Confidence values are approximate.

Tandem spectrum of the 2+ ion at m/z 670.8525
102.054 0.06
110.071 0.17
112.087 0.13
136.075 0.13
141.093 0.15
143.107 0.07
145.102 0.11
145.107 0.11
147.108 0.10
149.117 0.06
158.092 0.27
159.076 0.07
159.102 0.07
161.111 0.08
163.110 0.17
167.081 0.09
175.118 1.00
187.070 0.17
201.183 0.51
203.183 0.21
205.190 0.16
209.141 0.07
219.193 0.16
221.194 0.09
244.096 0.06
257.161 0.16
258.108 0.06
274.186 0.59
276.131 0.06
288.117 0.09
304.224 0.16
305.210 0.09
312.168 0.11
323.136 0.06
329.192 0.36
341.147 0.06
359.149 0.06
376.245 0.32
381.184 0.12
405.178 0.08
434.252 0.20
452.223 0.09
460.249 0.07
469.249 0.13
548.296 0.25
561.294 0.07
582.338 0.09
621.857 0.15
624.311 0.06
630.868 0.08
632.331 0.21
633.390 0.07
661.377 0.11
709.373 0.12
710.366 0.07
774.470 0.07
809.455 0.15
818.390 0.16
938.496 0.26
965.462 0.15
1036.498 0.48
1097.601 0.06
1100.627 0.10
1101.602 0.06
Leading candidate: [iTRAQ8plex]-AFGQ[Deamidated]ATGEVR
Est. probability: 98%
Modified residues: an iTRAQ 8-plex tag on the N-terminus and deamidation on Q4
Precursor error: -10.0 ppm
Explained intensity: 40%
Source protein: Uncharacterized protein (PTTT1_LOCUS47376, A0A8J9XBX1)
Location: 62-71
Observed mass: 1339.690 Da
Order taken from the database: none
Labelled peaks:
175.118 y1
274.186 y2
460.249 y4
561.294 y5
632.331 y6
381.184 y7 2+
818.390 y8
965.462 y9
376.245 b1
709.373 b4
938.496 b7
158.092 y1-NH3
257.161 y2-NH3
258.108 internal-GQ[Deamidated]A
288.117 internal-TGE
102.054 imm E
112.087 imm R-NH3
305.210 intact tag

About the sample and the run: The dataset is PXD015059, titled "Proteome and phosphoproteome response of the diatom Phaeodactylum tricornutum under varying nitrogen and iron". Sample organism: Phaeodactylum tricornutum. Digestion enzyme: trypsin. What were the spectra measured on? LTQ Orbitrap Velos.